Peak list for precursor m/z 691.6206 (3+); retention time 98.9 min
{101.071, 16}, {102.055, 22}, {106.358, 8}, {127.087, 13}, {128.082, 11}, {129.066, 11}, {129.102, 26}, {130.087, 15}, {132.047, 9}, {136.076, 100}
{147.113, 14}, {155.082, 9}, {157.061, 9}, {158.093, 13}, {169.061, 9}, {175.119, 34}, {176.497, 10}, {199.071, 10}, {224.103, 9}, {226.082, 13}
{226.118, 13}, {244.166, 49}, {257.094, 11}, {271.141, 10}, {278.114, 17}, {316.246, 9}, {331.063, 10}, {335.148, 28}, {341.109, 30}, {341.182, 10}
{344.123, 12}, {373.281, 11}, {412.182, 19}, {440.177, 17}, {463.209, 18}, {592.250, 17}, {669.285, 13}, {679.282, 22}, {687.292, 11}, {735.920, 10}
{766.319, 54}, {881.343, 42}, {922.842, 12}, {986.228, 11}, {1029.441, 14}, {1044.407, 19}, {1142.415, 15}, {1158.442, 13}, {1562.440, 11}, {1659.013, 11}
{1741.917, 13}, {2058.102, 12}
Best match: QGDGVETVENYDSSEQC[Carbamidomethyl]R
ID confidence: 0.99
Mods: carbamidomethylation on C17
Elemental formula: C81H125N25O37S
Calculated monoisotopic mass: 2071.8389 Da
Error: +0.5 ppm
Intensity explained: 55%
Bond coverage: 10 of 17
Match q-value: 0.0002
Protein: BMA-CCG-1, isoform a (bma-ccg-1, A0A0K0JR01)
Species: Brugia malayi
Observed mass: 2071.840 Da
Peak annotations: y1 = 175.119; y2 = 335.148; y3 = 463.209; y4 = 592.250; y5 = 679.282; y6 = 766.319; y7 = 881.343; y8 = 1044.407; y9 = 1158.442; b7 = 687.292; b10 = 1029.441; b2-NH3 = 169.061; b4-NH3 = 341.109; b5-NH3 = 440.177; b7-H2O = 669.285; a1 = 101.071; a2 = 158.093; NY internal = 278.114; immonium E = 102.055; immonium Y = 136.076

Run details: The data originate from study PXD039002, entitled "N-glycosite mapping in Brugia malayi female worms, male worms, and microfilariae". Organism(s): Brugia malayi. Recorded for this sample: material: whole worms; time: adult male; treatment: PNGase F deglycosylation in 18O water; extract: total tryptic peptides (no enrichment). Protein digestion was performed with trypsin. Which instrument? Q Exactive.